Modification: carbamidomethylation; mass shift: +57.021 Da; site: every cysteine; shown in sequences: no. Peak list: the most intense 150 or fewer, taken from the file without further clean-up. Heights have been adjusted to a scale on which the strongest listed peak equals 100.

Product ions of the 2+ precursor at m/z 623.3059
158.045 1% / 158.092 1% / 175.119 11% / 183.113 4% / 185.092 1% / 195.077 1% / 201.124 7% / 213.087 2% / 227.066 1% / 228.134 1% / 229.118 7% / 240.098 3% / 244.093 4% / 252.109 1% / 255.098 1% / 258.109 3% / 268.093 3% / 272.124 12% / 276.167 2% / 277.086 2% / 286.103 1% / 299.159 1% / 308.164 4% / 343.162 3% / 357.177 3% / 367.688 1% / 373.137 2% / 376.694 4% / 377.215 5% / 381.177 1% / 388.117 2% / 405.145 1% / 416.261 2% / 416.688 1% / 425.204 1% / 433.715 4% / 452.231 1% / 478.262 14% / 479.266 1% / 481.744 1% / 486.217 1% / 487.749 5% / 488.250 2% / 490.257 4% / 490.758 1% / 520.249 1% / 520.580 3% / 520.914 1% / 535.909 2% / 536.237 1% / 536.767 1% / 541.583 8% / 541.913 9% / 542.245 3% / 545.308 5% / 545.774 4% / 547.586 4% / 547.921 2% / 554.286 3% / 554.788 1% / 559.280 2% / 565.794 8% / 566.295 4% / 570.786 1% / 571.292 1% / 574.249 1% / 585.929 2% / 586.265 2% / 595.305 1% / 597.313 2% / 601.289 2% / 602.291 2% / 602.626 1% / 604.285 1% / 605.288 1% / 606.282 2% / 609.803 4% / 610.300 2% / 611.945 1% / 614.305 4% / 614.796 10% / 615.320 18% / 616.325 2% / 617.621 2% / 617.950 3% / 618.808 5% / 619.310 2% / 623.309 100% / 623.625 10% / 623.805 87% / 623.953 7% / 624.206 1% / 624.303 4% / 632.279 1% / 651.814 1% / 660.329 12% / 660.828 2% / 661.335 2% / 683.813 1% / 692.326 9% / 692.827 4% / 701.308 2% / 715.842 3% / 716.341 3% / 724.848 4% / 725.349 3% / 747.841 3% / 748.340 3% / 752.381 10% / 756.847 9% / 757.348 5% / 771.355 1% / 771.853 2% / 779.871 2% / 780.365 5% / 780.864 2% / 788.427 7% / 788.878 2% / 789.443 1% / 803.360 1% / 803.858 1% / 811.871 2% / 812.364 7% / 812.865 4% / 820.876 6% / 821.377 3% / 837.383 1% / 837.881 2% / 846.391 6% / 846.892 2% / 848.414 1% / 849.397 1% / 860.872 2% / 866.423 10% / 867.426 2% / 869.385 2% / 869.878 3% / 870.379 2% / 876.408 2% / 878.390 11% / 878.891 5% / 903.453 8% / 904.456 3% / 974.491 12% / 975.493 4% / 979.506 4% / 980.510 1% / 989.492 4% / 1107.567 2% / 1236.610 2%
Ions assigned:
ion	m/z
parent^2+	623.309
parent^2+ iso1	623.805
b2	272.124
y5	660.329
y8	974.491
y1	175.119
parent-NH3^2+	614.796
y7	903.453
y9^2+	565.794
y6	788.427
y4	545.308
y8^2+	487.749
y8 iso1	975.493
y9^2+ iso1	566.295
parent^2+ iso2	624.303
parent-H2O^2+	614.305
b3	343.162
y7 iso1	904.456
y5 iso1	661.335
y8^2+ iso1	488.250
int DEQ	373.137
y3	416.261
b6	701.308
y1-NH3	158.092
int DEQI	486.217
y7^2+	452.231
b2-NH3	255.098
Possible identities: {"DK[Formyl]ADKDEQIR": "probable"}
Chemical formula: C50H84N16O21; Monoisotopic mass: 1244.5997 Da; Intensity explained: 45%; Protein: DNA repair protein RAD50 (RAD50, Q92878); Position in protein: 544-553; Protein's organism: Homo sapiens; Neutral mass: 1244.597 Da; Residues whose order the peaks leave open: Q8-I9

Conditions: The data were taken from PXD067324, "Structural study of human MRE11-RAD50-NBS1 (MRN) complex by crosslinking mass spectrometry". The analysed material came from Homo sapiens. Conditions of this sample: material: purified recombinant MRN complex with ATM and DNA; strain: Expi293F (expression host); treatment: BS3 crosslinking with 80 bp dsDNA, ATP and ATM; extract: in-gel trypsin digest. Proteolysis: trypsin. Source instrument: Orbitrap Exploris 480. Fragments with a clear isotope pattern were recalculated as singly charged ions.